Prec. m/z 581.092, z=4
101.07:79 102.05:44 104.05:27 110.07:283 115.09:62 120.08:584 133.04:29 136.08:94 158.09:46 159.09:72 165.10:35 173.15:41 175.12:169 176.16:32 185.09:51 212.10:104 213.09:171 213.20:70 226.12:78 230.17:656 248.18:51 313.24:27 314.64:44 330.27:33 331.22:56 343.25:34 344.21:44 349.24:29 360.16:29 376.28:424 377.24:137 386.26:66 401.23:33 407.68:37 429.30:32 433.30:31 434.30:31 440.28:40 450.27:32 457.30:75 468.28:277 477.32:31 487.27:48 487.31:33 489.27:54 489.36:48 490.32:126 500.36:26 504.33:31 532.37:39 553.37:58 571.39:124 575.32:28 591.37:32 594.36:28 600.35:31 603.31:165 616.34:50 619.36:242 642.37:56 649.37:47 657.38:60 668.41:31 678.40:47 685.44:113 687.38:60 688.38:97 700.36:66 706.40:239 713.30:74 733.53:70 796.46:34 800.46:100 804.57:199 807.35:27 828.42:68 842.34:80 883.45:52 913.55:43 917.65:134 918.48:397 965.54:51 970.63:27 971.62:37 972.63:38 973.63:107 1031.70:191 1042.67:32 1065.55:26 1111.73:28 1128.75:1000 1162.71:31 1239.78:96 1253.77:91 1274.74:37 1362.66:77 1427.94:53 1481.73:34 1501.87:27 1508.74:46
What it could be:
#1 [+229.1629]-FLESPDFQPNIAK[+229.1629]K[+229.1629], probability 99%
Chemical formula: C100[13C]12H176N21[15N]3O28 | Calculated mass: 2320.3400 Da | Matched intensity: 56% | Backbone bonds with an ion: 12 of 13 | Precursor neutral mass: 2320.339 Da
Peak labels:
1128.75,y6
230.17,whole tag
120.08,imm F
376.28,y1
918.48,b6
619.36,b3
706.40,b4
804.57,y3
1031.70,y5
213.09,int. PD
377.24,b1
917.65,y4
490.32,b2
212.10,int. PN
688.38,b4-18
1239.78,y7-17
101.07,imm Q
226.12,int. QP
733.53,y2
185.09,int. SP
678.40,a4
102.05,imm E
591.37,a3
429.30,int. AK[+229.1629]
349.24,a1
360.16,int. PDF
1111.73,y6-17
1501.87,y9-17
1065.55,b7

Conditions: The sample analysed here came from Homo sapiens. The sample: material: esophageal biopsy; multiplexed: Barrett's esophagus, paired adjacent normal and non-Barrett's control biopsies. Protein cleavage by trypsin. Run on Q Exactive HF-X. Fragment peaks have been charge-reduced to 1+ wherever their charge could be determined.